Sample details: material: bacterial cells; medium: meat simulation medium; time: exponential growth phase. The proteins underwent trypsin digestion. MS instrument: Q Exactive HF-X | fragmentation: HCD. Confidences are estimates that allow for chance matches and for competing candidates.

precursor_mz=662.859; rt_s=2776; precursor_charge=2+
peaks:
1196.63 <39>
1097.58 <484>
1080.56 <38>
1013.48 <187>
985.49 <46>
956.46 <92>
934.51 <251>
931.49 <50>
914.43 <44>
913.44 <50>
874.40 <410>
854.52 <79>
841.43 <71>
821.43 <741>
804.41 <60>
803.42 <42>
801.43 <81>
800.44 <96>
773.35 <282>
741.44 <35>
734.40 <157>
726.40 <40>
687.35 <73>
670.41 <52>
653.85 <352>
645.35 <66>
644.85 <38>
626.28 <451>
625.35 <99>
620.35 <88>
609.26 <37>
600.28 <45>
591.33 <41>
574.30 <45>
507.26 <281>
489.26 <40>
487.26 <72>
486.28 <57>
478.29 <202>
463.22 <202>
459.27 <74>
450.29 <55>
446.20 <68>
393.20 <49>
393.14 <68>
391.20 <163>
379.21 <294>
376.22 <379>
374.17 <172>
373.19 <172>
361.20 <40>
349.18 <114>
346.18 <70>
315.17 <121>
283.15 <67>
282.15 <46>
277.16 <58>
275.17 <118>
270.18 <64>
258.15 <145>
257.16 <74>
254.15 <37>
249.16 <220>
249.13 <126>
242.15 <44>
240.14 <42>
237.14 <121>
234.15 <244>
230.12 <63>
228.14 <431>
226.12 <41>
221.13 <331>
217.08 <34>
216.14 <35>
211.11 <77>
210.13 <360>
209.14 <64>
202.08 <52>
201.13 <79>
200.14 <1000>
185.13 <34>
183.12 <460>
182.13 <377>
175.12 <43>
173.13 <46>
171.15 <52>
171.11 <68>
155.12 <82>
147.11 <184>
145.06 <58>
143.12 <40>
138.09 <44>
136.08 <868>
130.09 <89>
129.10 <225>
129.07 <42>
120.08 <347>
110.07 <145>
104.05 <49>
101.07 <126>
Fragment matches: y1+ +K = 147.11 | y2+ +Q = 275.17 | y3+ +T = 376.22 | y4+ +M = 507.26 | y5+ +I = 620.35 | y6+ +N = 734.40 | y7+ +S = 821.43 | y8+ +I = 934.51 | y9+ +Y = 1097.58 | b2+ +QV = 228.14 | b3+ +Y = 391.20 | y1-H2O+ = 129.10 | y1-NH3+ = 130.09 | y2-H2O+ = 257.16 | y2-NH3+ = 258.15 | y4-H2O+ = 489.26 | y7-H2O+ = 803.42 | y7-NH3+ = 804.41 | y9-NH3+ = 1080.56 | b2-H2O+ = 210.13 | b2-NH3+ = 211.11 | b3-H2O+ = 373.19 | b3-NH3+ = 374.17 | b4-H2O+ = 486.28 | b4-NH3+ = 487.26 | b5-NH3+ = 574.30 | b6-H2O+ = 687.35 | b7-H2O+ = 800.44 | b8-H2O+ = 931.49 | a1+ = 101.07 | a2+ = 200.14 | p-H2O++ = 653.85 | int. IS-CO = 173.13 | int. IS-H2O = 183.12 | int. IS = 201.13 | int. SN = 202.08 | int. TQ = 230.12 | int. YI-CO = 249.16 | int. YI = 277.16 | int. ISN = 315.17 | int. IMT = 346.18 | imm. M = 104.05 | imm. Y = 136.08
Assignment: QVYISNIMTQK
Posterior probability: 99%
Other contenders: none found
Intensity explained: 59% | Backbone bonds with an ion: 9 of 10 | Taxon: Leuconostoc gasicomitatum | Measured neutral mass: 1323.703 Da | Stretches of unproven order: Q1-V2